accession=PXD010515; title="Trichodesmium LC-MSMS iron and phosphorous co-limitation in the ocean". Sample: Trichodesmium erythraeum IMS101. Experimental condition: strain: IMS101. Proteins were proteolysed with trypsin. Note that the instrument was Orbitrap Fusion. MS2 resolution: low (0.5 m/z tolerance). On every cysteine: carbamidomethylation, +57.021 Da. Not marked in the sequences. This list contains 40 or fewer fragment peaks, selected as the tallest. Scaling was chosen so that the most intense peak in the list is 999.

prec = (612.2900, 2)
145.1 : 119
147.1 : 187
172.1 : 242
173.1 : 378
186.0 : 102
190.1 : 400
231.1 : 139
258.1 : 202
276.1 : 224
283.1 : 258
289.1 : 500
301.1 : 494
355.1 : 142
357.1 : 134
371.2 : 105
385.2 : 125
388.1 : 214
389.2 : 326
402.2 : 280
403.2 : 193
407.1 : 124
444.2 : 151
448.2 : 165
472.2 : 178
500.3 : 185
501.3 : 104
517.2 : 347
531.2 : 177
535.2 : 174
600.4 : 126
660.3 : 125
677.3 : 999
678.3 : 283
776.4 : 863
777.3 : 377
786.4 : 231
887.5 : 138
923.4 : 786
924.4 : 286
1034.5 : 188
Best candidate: DGQFVCQIEK
Estimated confidence: secure
Mods: only the fixed ones
Calculated mass: 1222.5652 Da
Bond coverage: 8 of 9
From protein: Phage Tail Collar (Tery_1091, Q116W7)
Measured neutral mass: 1222.565 Da
Peak assignments: y1 = 147.1, y2 = 276.1, y3 = 389.2, y4 = 517.2, y5 = 677.3, y6 = 776.4, y7 = 923.4, b2 = 173.1, b3 = 301.1, b4 = 448.2, y2-H2O = 258.1, y3-H2O = 371.2, y4-NH3 = 500.3, y5-NH3 = 660.3, y8-NH3 = 1034.5, b3-H2O = 283.1, a2 = 145.1, y5 isotope = 678.3, y6 isotope = 777.3, y7 isotope = 924.4